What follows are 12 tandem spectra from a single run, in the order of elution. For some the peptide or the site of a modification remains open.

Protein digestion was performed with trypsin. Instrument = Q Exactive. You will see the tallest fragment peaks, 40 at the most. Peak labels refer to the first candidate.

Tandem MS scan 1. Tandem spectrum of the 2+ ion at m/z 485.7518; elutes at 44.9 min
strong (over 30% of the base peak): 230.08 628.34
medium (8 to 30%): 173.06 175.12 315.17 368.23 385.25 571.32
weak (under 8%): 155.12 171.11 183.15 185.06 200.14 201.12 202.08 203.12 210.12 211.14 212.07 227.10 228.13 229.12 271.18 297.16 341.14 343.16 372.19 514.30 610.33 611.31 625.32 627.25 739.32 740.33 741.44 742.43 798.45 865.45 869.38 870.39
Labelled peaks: 385.25 -> y3 +PVR[Methyl] | 514.30 -> y4 +E | 571.32 -> y5 +G | 628.34 -> y6 +G | 798.45 -> y8 +GI | 173.06 -> b2 +DG | 230.08 -> b3 +G | 343.16 -> b4 +I | 271.18 -> y2-NH3 | 368.23 -> y3-NH3 | 610.33 -> y6-H2O | 611.31 -> y6-NH3 | 212.07 -> b3-H2O | 202.08 -> a3 | 315.17 -> a4 | 171.11 -> int(GI) | 227.10 -> int(EP) | 228.13 -> int(GGI) | 341.14 -> int(GGEP)
Interpretation: DGGIGGEPVR[Methyl], weak

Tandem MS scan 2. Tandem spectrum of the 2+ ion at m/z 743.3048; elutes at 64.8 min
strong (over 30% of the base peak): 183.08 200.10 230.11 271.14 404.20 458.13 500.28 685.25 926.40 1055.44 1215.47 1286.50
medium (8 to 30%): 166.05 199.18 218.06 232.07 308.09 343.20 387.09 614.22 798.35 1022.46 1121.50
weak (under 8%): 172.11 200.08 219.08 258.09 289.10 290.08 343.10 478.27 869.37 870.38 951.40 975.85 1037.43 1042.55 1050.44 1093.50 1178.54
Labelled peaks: -
Interpretation: none found

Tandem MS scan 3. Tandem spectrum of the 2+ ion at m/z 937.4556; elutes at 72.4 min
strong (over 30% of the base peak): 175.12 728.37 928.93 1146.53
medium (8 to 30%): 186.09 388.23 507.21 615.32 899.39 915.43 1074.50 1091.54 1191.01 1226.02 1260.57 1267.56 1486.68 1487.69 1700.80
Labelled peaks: 175.12 -> y1 +R | 388.23 -> y3 +VN | 728.37 -> y6 +NPE | 186.09 -> b2 +AN | 507.21 -> b5 +VAE[Cation:Na] | 1146.53 -> b12 | 1260.57 -> b13 +N | 1486.68 -> b15 +PE | 928.93 -> parent-NH3++ | 1487.69 -> b15 isotope
Interpretation: ANVAELAAAPTDNPEVNR + a sodium ion in place of a proton (+21.982 Da) (site open), very weak

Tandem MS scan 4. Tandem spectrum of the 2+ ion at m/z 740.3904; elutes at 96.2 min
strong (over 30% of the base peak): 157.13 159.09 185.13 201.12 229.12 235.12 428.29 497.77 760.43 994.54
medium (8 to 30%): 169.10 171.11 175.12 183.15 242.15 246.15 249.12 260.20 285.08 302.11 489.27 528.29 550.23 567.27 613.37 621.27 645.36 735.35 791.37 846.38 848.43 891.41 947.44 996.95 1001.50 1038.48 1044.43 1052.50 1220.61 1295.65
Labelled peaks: 260.20 -> y2 +IK | 428.29 -> y4 +PA | 613.37 -> y6 +GQ | 760.43 -> y7 +F | 994.54 -> y9 +PH | 497.77 -> y9++ | 1295.65 -> y11 +WD | 185.13 -> b2 +AI | 1052.50 -> b9 | 157.13 -> a2 | 169.10 -> int(PA) | 235.12 -> int(PH) | 302.11 -> int(WD) | 567.27 -> int(PHFGQ) | 159.09 -> immonium W
Interpretation: AIWDPHFGQPAIK, very strong

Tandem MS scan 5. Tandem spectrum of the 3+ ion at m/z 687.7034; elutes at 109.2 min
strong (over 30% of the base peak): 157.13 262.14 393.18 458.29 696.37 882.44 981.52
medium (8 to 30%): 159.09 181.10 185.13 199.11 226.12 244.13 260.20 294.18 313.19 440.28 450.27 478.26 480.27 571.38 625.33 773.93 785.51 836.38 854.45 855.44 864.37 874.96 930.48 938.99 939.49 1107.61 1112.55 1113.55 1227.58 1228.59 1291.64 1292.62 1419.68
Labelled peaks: 260.20 -> y2 +LK | 458.29 -> y4 +PT | 571.38 -> y5 +I | 785.51 -> y7 +TL | 874.96 -> y18++ | 938.99 -> y19++ +Q | 185.13 -> b2 +AL | 313.19 -> b3 +Q | 864.37 -> b9 | 440.28 -> y4-H2O | 930.48 -> y19-NH3++ | 157.13 -> a2 | 836.38 -> a9 | 939.49 -> y19++ isotope
Interpretation: ALQSDGAQALGGGQTLIPTLK and a sodium ion in place of a proton (+21.982 Da), position not fixed by the fragments, weak

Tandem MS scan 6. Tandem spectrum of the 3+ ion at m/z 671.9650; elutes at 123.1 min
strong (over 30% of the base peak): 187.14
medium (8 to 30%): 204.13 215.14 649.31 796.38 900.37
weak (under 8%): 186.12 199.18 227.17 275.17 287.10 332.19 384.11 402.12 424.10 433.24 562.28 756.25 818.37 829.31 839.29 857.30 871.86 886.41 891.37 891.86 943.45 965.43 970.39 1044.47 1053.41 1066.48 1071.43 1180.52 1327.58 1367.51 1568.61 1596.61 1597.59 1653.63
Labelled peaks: -
Interpretation: unassigned

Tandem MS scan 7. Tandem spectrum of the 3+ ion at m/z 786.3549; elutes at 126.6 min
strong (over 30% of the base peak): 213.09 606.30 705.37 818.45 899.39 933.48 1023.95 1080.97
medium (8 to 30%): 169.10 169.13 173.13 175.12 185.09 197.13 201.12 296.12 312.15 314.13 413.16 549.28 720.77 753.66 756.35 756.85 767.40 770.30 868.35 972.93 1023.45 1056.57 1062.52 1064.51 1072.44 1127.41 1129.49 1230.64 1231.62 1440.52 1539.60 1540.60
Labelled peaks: 175.12 -> y1 +R | 549.28 -> y4 +TLC[Carbamidomethyl] | 606.30 -> y5 +G | 705.37 -> y6 +V | 818.45 -> y7 +I | 933.48 -> y8 +D | 756.35 -> y13++ | 899.39 -> y16++ +GND | 972.93 -> y17++ +F | 1023.45 -> y18++ +T | 1080.97 -> y19++ +D | 1129.49 -> y20++ +P | 197.13 -> b2 +VP | 312.15 -> b3 +D | 1539.60 -> b14 | 1072.44 -> y19-NH3++ | 169.13 -> a2 | 169.10 -> int(PA) | 185.09 -> int(PD-CO) | 213.09 -> int(PD) | 296.12 -> int(PDT-H2O) | 314.13 -> int(PDT) | 756.85 -> y13++ isotope | 1023.95 -> y18++ isotope | 1540.60 -> b14 isotope
Interpretation: VPDTFGNDVC[Carbamidomethyl]PAEDIVGTLC[Carbamidomethyl]R with a sodium ion in place of a proton (+21.982 Da); the site is not settled, strong

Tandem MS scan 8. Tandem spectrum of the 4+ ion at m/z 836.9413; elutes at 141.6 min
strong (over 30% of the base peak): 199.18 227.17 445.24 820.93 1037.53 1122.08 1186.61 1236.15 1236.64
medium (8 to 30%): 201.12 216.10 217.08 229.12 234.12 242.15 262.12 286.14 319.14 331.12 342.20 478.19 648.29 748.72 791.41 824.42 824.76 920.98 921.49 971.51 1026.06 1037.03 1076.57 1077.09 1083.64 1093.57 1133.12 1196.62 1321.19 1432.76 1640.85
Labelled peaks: -
Interpretation: unidentified

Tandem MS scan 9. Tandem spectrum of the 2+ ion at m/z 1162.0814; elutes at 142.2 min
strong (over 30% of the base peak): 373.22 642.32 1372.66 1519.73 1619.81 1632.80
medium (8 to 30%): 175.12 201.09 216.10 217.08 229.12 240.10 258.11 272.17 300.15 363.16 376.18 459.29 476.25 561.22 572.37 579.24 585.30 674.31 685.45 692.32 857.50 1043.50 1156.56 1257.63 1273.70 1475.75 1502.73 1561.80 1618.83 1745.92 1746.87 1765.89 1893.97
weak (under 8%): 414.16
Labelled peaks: 459.29 -> y5 | 572.37 -> y6 +L | 685.45 -> y7 +I | 857.50 -> y9 +GD | 1561.80 -> y17 | 1618.83 -> y18 +G | 1765.89 -> y19 +F | 1893.97 -> y20 +Q | 201.09 -> b2 +EA | 300.15 -> b3 +V | 216.10 -> int(SGA)
Interpretation: EAVEQFGSSDSGASLGDILGAALK with an M+1 precursor, strong

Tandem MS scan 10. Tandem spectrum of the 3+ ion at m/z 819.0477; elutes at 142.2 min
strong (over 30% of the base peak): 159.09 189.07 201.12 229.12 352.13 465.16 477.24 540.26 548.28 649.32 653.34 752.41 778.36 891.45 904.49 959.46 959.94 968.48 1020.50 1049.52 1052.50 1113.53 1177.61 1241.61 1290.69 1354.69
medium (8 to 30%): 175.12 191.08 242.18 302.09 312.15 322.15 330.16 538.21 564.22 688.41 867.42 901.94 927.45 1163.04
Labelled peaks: 175.12 -> y1 +R | 540.26 -> y4 +AM[Oxidation]F | 653.34 -> y5 +L | 752.41 -> y6 +V | 867.42 -> y7 +D | 968.48 -> y8 +T | 189.07 -> b2 +MG | 352.13 -> b3 +Y | 538.21 -> b4 +W | 688.41 -> y6-CH4SO | 904.49 -> y8-CH4SO | 465.16 -> int(DADY) | 159.09 -> immonium W
Interpretation: MGYWDADYQIKDTDVLAM[Oxidation]FR with an M+1 precursor, moderate or MGYWDADYQ[Deamidated]IKDTDVLAM[Oxidation]FR, very weak
Deamidation and a 13C precursor both add about 1 Da.

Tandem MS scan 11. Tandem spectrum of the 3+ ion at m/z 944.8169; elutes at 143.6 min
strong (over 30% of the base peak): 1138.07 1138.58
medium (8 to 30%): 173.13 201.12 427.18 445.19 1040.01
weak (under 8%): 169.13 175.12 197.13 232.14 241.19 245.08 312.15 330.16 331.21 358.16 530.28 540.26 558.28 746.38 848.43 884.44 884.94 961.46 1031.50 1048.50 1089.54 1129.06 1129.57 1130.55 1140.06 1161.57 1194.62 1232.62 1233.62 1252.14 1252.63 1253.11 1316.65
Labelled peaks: 175.12 -> y1 +R | 232.14 -> y2 +G | 331.21 -> y3 +V | 746.38 -> y7 | 961.46 -> y9 +NT | 1048.50 -> y10 +S | 1161.57 -> y11 +L | 1232.62 -> y12 +A | 884.44 -> y17++ | 1040.01 -> y20++ +PVD | 1089.54 -> y21++ +V | 1138.07 -> y22++ +P | 1194.62 -> y23++ +L | 1252.14 -> y24++ +D | 1316.65 -> y25++ +E | 201.12 -> b2 +SI | 330.16 -> b3 +E | 445.19 -> b4 +D | 558.28 -> b5 +L | 1031.50 -> y20-NH3++ | 1129.06 -> y22-H2O++ | 1129.57 -> y22-NH3++ | 312.15 -> b3-H2O | 427.18 -> b4-H2O | 540.26 -> b5-H2O | 173.13 -> a2 | 530.28 -> a5 | 169.13 -> int(PV-CO) | 197.13 -> int(PV) | 245.08 -> int(ED) | 358.16 -> int(IED) | 884.94 -> y17++ isotope | 1138.58 -> y22++ isotope | 1233.62 -> y12 isotope
Interpretation: SIEDLPVPVDILSAEALSNTGQTEVGR + a sodium ion in place of a proton (+21.982 Da) (site open), strong

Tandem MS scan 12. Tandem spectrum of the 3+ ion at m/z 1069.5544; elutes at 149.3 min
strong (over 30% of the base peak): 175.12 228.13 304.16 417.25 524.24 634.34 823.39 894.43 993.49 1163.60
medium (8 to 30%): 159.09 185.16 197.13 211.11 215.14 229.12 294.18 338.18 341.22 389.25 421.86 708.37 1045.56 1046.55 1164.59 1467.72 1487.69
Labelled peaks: 175.12 -> y1 +R | 338.18 -> y2 +Y | 524.24 -> y4 +GE | 708.37 -> y6 +LA | 823.39 -> y7 +D | 894.43 -> y8 +A | 993.49 -> y9 +V | 1163.60 -> y11 +GL | 304.16 -> b3 +FGV | 417.25 -> b4 +L | 389.25 -> a4 | 228.13 -> int(NI) | 229.12 -> int(DL) | 341.22 -> int(GLVA)
Interpretation: FGVLPGNNINSGPGFVTADALGLVADLAGEYR with an M+2 precursor, strong